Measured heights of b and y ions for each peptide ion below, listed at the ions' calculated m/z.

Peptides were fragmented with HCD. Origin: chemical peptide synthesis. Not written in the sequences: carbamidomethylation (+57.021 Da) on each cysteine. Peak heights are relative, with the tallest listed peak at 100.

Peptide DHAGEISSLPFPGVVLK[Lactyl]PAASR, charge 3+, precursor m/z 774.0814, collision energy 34
175.119 11 y1+
191.079 1 b4++
251.143 3 y5++
253.093 15 b2+
262.151 4 y2+
312.143 1 b6++
324.130 11 b3+
333.188 4 y3+
351.201 3 y6++
381.152 3 b4+
399.175 1 b8++
404.225 4 y4+
407.743 1 y7++
457.277 1 y8++
501.278 100 y5+
504.243 2 b10++
510.194 26 b5+
583.848 14 y11++
623.278 22 b6+
626.304 1 b12++
654.815 2 b13++
657.382 1 y12++
701.394 48 y6+
704.349 2 b14++
710.310 12 b7+
797.342 18 b8+
814.478 67 y7+
910.427 38 b9+
913.547 55 y8+
1007.479 4 b10+
1012.615 9 y9+
1069.636 25 y10+
1154.548 24 b11+
1166.689 71 y11+
1308.622 6 b13+
1313.758 7 y12+
1407.690 4 b14+
1410.810 8 y13+
1506.759 2 b15+
1619.843 1 b16+

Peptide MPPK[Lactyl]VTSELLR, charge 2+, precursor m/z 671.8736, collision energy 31
175.119 32 y1+
229.101 16 b2+
288.203 4 y2+
326.153 10 b3+
401.287 3 y3+
409.243 1 y7++
526.269 3 b4+
557.827 40 y9++
606.353 100 y10++
617.362 3 y5+
625.338 5 b5+
718.409 18 y6+
813.417 1 b7+
817.478 15 y7+
942.460 6 b8+
1017.594 8 y8+
1055.544 1 b9+
1114.647 62 y9+
1168.628 2 b10+
1211.699 7 y10+

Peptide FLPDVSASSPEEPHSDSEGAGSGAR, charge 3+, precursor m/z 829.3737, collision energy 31
175.119 28 y1+
246.156 5 y2+
261.160 35 b2+
303.178 8 y3+
447.231 3 y5+
473.239 6 b4+
518.268 11 y6+
565.745 12 y12++
575.290 33 y7+
614.271 65 y13++
659.340 24 b6+
678.792 23 y14++
704.332 11 y8+
730.377 2 b7+
743.314 20 y15++
790.865 3 b15++
791.364 32 y9+
791.840 100 y16++
835.356 33 y17++
878.872 54 y18++
906.391 16 y10+
914.391 25 y19++
957.907 38 y20++
993.423 29 y11+
1007.441 30 y21++
1064.954 16 y22++
1113.481 29 y23++
1130.482 6 y12+
1227.535 64 y13+
1356.632 2 b13+
1582.673 13 y16+
1756.737 2 y18+

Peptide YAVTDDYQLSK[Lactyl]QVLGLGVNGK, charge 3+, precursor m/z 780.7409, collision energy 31
147.113 60 y1+
204.134 29 y2+
235.108 34 b2+
294.179 13 y6++
318.177 30 y3+
417.246 6 y4+
435.224 7 b4+
474.267 45 y5+
587.351 53 y6+
636.370 9 y12++
644.373 100 y7+
757.457 36 y8+
828.341 8 b7+
838.473 6 y15++
856.525 25 y9+
984.584 14 y10+
1156.516 24 b10+
1184.700 28 y11+
1923.970 3 b17+

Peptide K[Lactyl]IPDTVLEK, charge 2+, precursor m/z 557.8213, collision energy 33
147.113 5 y1+
276.155 3 y2+
314.171 1 b5++
314.207 11 b2+
389.239 12 y3+
401.221 10 y7++
411.260 1 b3+
488.308 3 y4+
526.287 9 b4+
589.356 11 y5+
627.335 1 b5+
704.383 5 y6+
726.403 1 b6+
801.435 100 y7+
914.519 2 y8+

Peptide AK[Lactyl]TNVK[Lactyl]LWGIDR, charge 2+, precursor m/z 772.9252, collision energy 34
175.119 40 y1+
272.160 50 b2+
290.146 12 y2+
373.208 16 b3+
403.230 5 y3+
460.251 43 y4+
487.251 3 b4+
586.320 9 b5+
628.356 1 b10++
646.331 47 y5+
759.415 44 y6+
786.436 3 b6+
959.531 82 y7+
1058.599 29 y8+
1172.642 47 y9+
1273.690 100 y10+

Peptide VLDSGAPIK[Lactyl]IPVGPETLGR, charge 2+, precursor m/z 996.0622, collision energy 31
175.119 10 y1+
232.140 11 y2+
328.187 3 b3+
446.272 2 y4+
463.259 3 y9++
543.277 4 b6+
640.330 1 b7+
672.367 6 y6+
724.927 4 y13++
729.389 21 y7+
828.457 5 y8+
925.510 100 y9+
953.530 4 b9+
1038.594 10 y10+
1066.614 5 b10+
1238.710 8 y11+
1319.757 1 b13+
1351.794 1 y12+
1448.847 26 y13+

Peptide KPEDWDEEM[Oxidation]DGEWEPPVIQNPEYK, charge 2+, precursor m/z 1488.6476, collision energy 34
147.113 3 y1+
226.155 5 b2+
310.176 27 y2+
355.198 6 b3+
439.219 4 y3+
470.225 15 b4+
536.271 71 y4+
650.314 31 y5+
656.304 6 b5+
771.331 15 b6+
778.373 16 y6+
891.457 22 y7+
900.373 5 b7+
1029.416 8 b8+
1087.578 11 y9+
1184.631 100 y10+
1291.478 6 b10+
1477.542 7 b12+
1499.753 5 y12+
1663.622 4 b13+
1685.817 5 y14+
1792.664 15 b14+
1800.844 4 y15+

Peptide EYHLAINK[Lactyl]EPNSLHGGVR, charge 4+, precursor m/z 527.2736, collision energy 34
166.108 1 y3++
175.119 14 y1+
263.148 12 y5++
274.187 2 y2+
293.113 1 b2+
307.650 1 b5++
312.839 9 y9+++
319.690 2 y6++
331.209 3 y3+
363.206 6 y7++
388.230 39 y4+
420.228 18 y8++
422.558 2 y11+++
430.172 24 b3+
468.754 100 y9++
498.267 1 y13+++
521.272 8 b8++
525.289 50 y5+
533.275 3 y10++
543.256 18 b4+
614.293 35 b5+
633.333 3 y11++
638.373 11 y6+
725.405 29 y7+
727.377 18 b6+
839.448 24 y8+
841.420 12 b7+
936.501 20 y9+
1041.536 4 b8+
1065.544 4 y10+